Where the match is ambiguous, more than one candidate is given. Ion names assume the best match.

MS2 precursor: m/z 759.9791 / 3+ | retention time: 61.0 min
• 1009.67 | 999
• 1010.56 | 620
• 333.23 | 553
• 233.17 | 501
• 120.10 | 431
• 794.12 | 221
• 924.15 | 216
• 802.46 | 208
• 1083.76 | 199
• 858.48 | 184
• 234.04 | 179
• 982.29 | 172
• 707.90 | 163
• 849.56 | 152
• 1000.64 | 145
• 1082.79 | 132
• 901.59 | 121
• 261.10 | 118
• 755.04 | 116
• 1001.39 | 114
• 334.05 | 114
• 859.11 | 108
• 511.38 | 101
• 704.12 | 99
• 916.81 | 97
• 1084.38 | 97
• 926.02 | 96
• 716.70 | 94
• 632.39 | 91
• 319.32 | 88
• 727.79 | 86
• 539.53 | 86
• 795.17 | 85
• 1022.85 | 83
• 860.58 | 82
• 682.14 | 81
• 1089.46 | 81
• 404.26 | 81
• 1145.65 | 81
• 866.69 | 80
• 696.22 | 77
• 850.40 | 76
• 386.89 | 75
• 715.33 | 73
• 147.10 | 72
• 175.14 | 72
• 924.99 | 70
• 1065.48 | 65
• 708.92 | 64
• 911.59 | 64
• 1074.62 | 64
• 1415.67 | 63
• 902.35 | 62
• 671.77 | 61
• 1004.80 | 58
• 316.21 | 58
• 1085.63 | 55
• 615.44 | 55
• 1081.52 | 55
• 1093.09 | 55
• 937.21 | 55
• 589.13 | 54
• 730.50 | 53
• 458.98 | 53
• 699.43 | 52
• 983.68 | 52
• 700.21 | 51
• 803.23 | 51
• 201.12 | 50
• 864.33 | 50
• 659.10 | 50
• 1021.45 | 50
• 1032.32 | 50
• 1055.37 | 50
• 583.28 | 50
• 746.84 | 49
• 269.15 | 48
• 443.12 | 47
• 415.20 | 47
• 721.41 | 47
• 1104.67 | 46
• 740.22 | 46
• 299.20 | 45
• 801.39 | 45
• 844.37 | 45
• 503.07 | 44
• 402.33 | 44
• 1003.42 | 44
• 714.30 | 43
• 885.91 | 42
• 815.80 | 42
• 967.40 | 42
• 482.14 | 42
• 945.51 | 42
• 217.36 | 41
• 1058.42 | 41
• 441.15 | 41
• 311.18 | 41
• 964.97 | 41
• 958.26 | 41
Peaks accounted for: 1009.67 is y18++; 233.17 is a2+; 120.10 is F immonium; 794.12 is y14++; 924.15 is y16++; 858.48 is y15++; 707.90 is y12++; 849.56 is b15++ or y15-H2O++; 1082.79 is y19++; 261.10 is b2+ or y2-NH3+; 1001.39 is b18++; 682.14 is y6+; 404.26 is a4+; 175.14 is y1+; 864.33 is b8+; 415.20 is b4-NH3+; 967.40 is b9+
Best candidate: LFGNMEGDCP[Oxidation]SDWKTDSTCR, 0.80; or LFGNMEGDCPSDW[Oxidation]KTDSTCR, 0.15
Protein: Transferrin receptor protein 1 (TFRC, P02786) | Species: Homo sapiens | Measured neutral mass: 2276.915 Da

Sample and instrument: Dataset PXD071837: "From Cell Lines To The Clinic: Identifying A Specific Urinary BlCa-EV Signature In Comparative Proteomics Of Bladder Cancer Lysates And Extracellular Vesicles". The sample under study is from Homo sapiens. enzyme=trypsin. Instrument and fragmentation method: Orbitrap Eclipse, HCD. Fragment tolerance: 0.5 m/z.